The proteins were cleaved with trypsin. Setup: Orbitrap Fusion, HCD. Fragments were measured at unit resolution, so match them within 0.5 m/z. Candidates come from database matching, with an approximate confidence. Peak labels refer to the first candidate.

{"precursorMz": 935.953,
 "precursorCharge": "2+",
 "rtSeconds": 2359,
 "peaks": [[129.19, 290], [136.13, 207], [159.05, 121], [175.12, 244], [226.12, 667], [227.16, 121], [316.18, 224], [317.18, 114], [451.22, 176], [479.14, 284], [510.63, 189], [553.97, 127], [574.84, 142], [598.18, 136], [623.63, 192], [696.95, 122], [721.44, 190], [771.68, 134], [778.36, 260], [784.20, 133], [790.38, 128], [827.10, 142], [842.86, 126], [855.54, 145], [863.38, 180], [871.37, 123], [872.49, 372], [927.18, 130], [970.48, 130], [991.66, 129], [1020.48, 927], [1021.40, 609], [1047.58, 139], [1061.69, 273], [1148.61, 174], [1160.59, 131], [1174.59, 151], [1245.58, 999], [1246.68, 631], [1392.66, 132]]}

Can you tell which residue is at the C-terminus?
Arginine, written R.

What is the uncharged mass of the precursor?
The calculation (m/z − 1.00728) × 2 returns 1869.891 Da.

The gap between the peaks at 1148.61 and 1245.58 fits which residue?
The gap is 96.97, which matches proline (P), residue mass 97.05.

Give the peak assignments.
175.12 is y1, 317.18 is y3, 1020.48 is y9, 1148.61 is y10, 574.84 is y10(2+), 1245.58 is y11, 623.63 is y11(2+), 1392.66 is y12, 696.95 is y12(2+), 316.18 is b3, 479.14 is b4, 827.10 is y14-H2O(2+), 451.22 is a4, 778.36 is y13(2+) or b13(2+), 927.18 is p-H2O(2+), 136.13 is immonium Y, 1021.40 is y9 isotope, 1246.68 is y11 isotope

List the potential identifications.
LSDYFPKPYANEEAAR (confidence 99%)

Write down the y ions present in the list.
y1, y3, y9, y10, y11 and y12.

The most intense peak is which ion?
The ion y11 accounts for m/z 1245.58: the last 11 residues (PKPYANEEAAR), charge 1+.